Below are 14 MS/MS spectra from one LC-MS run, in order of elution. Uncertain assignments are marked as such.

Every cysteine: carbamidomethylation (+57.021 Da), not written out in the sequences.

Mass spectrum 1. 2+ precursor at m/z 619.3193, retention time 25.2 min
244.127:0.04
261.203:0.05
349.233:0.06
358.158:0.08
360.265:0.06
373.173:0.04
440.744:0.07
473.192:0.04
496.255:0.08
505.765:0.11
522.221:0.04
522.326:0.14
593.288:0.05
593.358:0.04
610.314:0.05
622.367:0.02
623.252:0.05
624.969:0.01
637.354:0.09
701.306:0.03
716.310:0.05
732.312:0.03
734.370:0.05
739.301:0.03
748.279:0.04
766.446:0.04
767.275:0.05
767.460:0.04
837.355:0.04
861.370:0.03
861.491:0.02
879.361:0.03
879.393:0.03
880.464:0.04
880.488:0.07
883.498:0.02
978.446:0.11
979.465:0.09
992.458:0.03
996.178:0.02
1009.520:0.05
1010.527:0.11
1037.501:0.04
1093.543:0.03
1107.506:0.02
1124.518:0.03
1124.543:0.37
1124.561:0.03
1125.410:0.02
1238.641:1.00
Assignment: IDEDKDYVLK
How sure: 99%
Mods: none; Theoretical neutral mass: 1236.6238 Da
Labelled peaks: {"y_4": 522.326, "y_5": 637.354, "y_7": 880.488, "y_7^2+": 440.744, "y_8": 1009.520, "y_9": 1124.543, "b_3": 358.158, "b_4": 473.192, "b_6": 716.310, "b_7": 879.361, "b_8": 978.446, "y_8-H2O^2+": 496.255, "y_9-NH3": 1107.506, "b_7-H2O": 861.370, "prec-H2O^2+": 610.314, "internal EDK": 373.173, "internal DKDY": 522.221}

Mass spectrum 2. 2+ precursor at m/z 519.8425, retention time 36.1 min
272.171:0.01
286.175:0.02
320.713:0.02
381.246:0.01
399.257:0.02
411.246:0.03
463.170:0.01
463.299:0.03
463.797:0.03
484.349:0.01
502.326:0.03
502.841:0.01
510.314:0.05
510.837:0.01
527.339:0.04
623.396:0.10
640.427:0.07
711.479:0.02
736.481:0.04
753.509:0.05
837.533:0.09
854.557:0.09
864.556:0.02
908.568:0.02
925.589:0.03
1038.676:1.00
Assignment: IATLIVRPR
How sure: 99%
Mods: none; Theoretical neutral mass: 1037.6709 Da
Labelled peaks: {"y_2": 272.171, "y_4": 527.339, "y_5": 640.427, "y_5^2+": 320.713, "y_6": 753.509, "y_7": 854.557, "y_8": 925.589, "y_8^2+": 463.299, "b_3": 286.175, "b_4": 399.257, "b_8": 864.556, "y_3-NH3": 411.246, "y_4-NH3": 510.314, "y_5-NH3": 623.396, "y_6-NH3": 736.481, "y_7-NH3": 837.533, "y_8-NH3": 908.568, "b_4-H2O": 381.246, "prec-H2O^2+": 510.837, "prec": 1038.676, "y_8^2+ isotope": 463.797}

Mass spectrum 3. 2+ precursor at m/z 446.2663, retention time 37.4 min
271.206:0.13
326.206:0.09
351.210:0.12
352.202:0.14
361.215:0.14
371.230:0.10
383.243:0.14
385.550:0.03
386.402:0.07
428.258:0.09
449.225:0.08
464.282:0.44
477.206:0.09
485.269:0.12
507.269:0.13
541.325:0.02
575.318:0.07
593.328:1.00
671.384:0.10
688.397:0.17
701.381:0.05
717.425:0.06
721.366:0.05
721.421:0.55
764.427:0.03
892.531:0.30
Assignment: GLKEIFGK
How sure: 99%
Mods: none; Theoretical neutral mass: 890.5226 Da
Labelled peaks: {"y_3": 351.210, "y_4": 464.282, "y_5": 593.328, "y_6": 721.421, "y_6^2+": 361.215, "b_4": 428.258, "b_5": 541.325, "b_6": 688.397, "y_5-H2O": 575.318, "b_6-NH3": 671.384, "internal LKE": 371.230}

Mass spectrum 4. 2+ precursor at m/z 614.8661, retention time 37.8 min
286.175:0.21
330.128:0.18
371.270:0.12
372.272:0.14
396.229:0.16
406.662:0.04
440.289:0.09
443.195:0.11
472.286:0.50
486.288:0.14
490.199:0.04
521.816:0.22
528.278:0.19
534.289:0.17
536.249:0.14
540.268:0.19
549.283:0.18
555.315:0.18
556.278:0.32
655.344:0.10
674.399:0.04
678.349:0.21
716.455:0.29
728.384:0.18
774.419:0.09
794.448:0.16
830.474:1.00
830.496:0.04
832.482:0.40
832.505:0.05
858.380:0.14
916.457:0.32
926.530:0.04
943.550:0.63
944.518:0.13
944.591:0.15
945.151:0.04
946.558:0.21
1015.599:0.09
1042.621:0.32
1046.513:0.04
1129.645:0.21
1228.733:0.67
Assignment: VSVIDVNNIKK
How sure: 90%
Mods: none; Theoretical neutral mass: 1227.7187 Da
Labelled peaks: {"y_7": 830.474, "y_8": 943.550, "y_8^2+": 472.286, "y_9": 1042.621, "y_9^2+": 521.816, "y_10": 1129.645, "b_3": 286.175, "y_3-NH3": 371.270, "y_8-NH3": 926.530}

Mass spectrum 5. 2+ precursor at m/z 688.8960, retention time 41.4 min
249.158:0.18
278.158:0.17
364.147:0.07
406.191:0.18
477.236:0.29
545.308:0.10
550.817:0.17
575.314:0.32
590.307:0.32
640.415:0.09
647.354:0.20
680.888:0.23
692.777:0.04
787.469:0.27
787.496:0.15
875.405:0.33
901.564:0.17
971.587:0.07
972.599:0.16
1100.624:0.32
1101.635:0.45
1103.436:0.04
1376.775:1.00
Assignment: IYEAIVIADKNK
How sure: 90%
Mods: none; Theoretical neutral mass: 1375.7711 Da
Labelled peaks: {"y_5": 575.314, "y_7": 787.469, "y_9": 971.587, "y_10": 1100.624, "y_10^2+": 550.817, "b_3": 406.191, "b_4": 477.236, "b_5": 590.307, "a_2": 249.158, "prec": 1376.775, "internal YEA": 364.147}

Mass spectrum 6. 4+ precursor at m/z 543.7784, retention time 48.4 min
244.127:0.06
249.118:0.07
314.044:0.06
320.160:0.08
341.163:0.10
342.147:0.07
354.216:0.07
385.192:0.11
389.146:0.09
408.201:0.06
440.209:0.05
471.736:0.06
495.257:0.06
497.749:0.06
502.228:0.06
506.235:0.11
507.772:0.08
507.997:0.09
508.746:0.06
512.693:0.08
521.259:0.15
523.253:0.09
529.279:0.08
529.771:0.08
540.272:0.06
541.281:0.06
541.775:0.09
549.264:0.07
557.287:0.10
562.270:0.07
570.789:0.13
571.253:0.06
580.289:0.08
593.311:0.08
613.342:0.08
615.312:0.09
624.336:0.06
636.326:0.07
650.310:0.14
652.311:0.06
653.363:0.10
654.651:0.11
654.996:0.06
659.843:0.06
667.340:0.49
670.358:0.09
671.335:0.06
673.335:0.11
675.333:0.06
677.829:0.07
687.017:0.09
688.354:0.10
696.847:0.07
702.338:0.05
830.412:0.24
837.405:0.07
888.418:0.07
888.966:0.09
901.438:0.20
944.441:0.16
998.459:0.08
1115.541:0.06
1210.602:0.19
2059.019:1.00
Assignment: LPADKQQEFLTAYYDKNK
How sure: 90%
Mods: none; Theoretical neutral mass: 2171.0899 Da
Labelled peaks: {"y_5": 667.340, "y_6": 830.412, "y_7": 901.438, "y_16^3+": 654.651, "y_17": 2059.019, "y_17^3+": 687.017, "b_6": 653.363, "b_9^2+": 529.279, "b_11^2+": 636.326, "y_2-NH3": 244.127, "y_5-NH3": 650.310}

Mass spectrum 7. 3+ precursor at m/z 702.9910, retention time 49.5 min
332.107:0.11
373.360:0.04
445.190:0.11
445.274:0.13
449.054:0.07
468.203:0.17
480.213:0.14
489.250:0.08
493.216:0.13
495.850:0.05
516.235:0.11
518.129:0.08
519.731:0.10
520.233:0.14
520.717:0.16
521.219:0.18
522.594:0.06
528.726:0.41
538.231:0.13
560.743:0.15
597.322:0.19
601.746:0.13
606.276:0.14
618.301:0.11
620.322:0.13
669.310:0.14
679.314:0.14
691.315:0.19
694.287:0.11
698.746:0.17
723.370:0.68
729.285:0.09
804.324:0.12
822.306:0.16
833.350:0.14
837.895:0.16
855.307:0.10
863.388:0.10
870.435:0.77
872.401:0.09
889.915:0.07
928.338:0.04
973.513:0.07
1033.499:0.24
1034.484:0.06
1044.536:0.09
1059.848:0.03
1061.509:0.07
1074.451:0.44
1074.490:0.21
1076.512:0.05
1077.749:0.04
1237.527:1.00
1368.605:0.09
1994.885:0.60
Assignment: LSEDNKDNSAYFYDLNAK
How sure: 90%
Mods: none; Theoretical neutral mass: 2105.9542 Da
Labelled peaks: {"y_4": 445.274, "y_6": 723.370, "y_7": 870.435, "y_8": 1033.499, "b_4": 445.190, "b_10": 1074.451, "b_11": 1237.527, "b_6-H2O": 669.310, "b_9-H2O^2+": 493.216, "b_10-H2O^2+": 528.726, "internal SED": 332.107}

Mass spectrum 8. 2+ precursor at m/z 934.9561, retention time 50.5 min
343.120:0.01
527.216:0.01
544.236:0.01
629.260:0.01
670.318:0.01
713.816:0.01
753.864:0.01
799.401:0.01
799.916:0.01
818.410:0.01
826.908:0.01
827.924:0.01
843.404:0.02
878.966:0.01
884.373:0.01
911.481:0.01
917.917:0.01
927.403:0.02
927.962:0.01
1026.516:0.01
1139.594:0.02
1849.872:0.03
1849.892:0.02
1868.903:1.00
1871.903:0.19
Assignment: SEGGNVWLDADKTSVYK
How sure: 90%
Mods: none; Theoretical neutral mass: 1867.8952 Da
Labelled peaks: {"y_8": 911.481, "y_9": 1026.516, "y_10": 1139.594, "y_15^2+": 826.908, "b_6": 544.236, "b_8": 843.404, "y_15-NH3^2+": 818.410, "b_6-NH3": 527.216, "prec": 1868.903}

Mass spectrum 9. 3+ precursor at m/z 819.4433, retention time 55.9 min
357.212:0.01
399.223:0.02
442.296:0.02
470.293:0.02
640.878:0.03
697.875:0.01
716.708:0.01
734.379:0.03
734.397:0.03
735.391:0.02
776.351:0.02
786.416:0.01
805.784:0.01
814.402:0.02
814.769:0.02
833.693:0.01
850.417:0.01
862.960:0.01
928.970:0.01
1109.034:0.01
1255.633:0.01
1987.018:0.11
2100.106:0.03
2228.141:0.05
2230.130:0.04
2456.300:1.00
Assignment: VKEIPEELGGKVNLTDPGVNGYK
How sure: 60%
Labelled peaks: {"y_7": 734.379, "y_19": 1987.018, "y_20": 2100.106, "y_22^3+": 786.416, "b_3": 357.212, "b_4": 470.293, "prec": 2456.300}

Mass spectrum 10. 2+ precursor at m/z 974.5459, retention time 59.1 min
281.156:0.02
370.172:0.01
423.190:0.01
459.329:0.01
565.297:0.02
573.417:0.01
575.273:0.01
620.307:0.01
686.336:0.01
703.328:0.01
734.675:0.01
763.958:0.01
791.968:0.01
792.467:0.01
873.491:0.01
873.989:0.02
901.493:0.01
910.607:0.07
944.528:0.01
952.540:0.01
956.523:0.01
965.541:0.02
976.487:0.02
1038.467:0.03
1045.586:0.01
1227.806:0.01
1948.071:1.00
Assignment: TTYGGLQTTDPQLLALKK
How sure: 90%
Mods: none; Theoretical neutral mass: 1947.0677 Da
Labelled peaks: {"y_4": 459.329, "y_8": 910.607, "y_15^2+": 791.968, "y_16^2+": 873.491, "b_4": 423.190, "b_10": 1038.467, "b_17^2+": 901.493, "b_6-H2O": 575.273, "b_7-H2O": 703.328, "prec-H2O^2+": 965.541, "prec": 1948.071, "y_15^2+ isotope": 792.467, "y_16^2+ isotope": 873.989}

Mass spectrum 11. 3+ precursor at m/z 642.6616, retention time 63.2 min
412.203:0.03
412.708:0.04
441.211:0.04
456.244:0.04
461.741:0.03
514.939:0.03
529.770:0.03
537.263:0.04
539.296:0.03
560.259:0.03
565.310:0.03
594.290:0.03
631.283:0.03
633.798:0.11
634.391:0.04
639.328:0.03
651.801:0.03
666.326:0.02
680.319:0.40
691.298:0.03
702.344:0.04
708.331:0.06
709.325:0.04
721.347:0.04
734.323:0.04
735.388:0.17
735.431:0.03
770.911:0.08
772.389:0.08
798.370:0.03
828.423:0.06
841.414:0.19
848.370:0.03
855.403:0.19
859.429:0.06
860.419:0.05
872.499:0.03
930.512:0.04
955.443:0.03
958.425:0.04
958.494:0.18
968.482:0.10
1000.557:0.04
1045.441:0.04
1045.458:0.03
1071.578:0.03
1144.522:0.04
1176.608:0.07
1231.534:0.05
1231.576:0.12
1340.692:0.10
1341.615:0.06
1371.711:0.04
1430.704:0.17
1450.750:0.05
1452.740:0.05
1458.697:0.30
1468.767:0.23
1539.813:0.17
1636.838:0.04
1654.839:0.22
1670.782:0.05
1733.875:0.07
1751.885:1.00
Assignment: no peptide assigned

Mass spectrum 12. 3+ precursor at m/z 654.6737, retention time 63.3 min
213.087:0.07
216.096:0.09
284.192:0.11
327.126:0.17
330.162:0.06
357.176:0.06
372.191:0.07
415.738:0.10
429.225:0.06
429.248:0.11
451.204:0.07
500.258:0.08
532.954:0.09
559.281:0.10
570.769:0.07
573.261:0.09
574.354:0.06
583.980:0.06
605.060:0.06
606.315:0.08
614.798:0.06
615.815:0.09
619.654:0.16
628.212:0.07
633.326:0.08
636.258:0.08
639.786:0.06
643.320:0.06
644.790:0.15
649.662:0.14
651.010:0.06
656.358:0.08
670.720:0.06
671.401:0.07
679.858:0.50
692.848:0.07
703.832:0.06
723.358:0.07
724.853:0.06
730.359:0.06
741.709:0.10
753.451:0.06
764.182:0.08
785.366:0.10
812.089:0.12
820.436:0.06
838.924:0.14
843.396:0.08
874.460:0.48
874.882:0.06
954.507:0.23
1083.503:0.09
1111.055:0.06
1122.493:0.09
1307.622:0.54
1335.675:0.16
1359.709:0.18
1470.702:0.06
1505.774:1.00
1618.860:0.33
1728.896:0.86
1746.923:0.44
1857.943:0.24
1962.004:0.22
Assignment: SQQLFLQYHNELNSLK
How sure: 90%
Mods: none; Theoretical neutral mass: 1961.0007 Da
Labelled peaks: {"y_5": 574.354, "y_8": 954.507, "y_9^2+": 559.281, "y_11^2+": 679.858, "y_12": 1505.774, "y_13": 1618.860, "y_14": 1746.923, "b_2": 216.096, "y_10-NH3^2+": 614.798, "y_14-H2O": 1728.896, "y_15-NH3": 1857.943, "b_3-NH3": 327.126, "b_14-NH3^2+": 843.396, "prec": 1962.004, "internal NEL": 357.176}

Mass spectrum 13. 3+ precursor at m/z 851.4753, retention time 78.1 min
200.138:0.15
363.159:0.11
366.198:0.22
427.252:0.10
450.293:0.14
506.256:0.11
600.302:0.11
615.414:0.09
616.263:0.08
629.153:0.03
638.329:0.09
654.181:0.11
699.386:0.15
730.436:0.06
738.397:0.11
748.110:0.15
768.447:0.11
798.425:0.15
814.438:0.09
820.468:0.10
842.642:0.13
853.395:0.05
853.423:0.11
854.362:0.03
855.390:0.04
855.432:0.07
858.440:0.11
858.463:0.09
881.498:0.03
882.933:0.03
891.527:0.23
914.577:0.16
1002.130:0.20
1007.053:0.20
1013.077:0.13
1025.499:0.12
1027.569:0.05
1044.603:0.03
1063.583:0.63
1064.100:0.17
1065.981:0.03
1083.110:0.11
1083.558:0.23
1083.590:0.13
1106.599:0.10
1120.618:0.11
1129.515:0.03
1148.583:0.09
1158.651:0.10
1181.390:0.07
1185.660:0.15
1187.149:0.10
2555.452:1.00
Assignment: AIEILEENKDKLNQLADILIEK
How sure: 60%
Labelled peaks: {"y_5": 615.414, "y_6": 730.436, "y_17^2+": 1007.053, "y_18^2+": 1063.583, "b_4": 427.252, "b_7": 798.425}

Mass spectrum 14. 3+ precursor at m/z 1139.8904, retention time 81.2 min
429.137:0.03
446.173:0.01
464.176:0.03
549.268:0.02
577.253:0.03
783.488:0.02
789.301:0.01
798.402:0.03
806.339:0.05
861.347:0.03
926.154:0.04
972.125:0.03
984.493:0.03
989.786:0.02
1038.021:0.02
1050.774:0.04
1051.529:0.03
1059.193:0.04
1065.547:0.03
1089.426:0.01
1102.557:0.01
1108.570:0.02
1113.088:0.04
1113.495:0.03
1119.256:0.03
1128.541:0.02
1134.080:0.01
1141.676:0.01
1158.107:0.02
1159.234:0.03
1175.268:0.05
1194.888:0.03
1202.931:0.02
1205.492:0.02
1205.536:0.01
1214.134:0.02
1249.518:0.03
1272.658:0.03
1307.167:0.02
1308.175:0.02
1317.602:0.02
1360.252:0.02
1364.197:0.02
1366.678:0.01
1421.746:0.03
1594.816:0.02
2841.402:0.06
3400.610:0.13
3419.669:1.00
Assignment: NDSFLNDANNVLYESAYYNQWLLRPEIR
How sure: 90%
Mods: none; Theoretical neutral mass: 3416.6426 Da
Labelled peaks: {"y_6": 783.488, "y_19^2+": 1214.134, "y_22^2+": 1364.197, "y_23": 2841.402, "y_26^2+": 1594.816, "b_4": 464.176, "b_5": 577.253, "b_7": 806.339, "b_12": 1317.602, "b_4-H2O": 446.173, "b_7-NH3": 789.301, "a_5": 549.268}

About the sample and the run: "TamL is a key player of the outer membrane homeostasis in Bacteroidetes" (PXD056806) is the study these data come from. Sample origin: Flavobacterium johnsoniae. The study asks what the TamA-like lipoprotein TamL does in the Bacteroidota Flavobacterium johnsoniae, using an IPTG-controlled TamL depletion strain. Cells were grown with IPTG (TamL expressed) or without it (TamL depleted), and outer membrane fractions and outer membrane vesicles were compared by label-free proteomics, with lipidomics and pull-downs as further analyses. Conditions of this sample: medium: CYE medium. Proteins were subjected to digestion with trypsin. Mass spectrometer used: timsTOF Pro.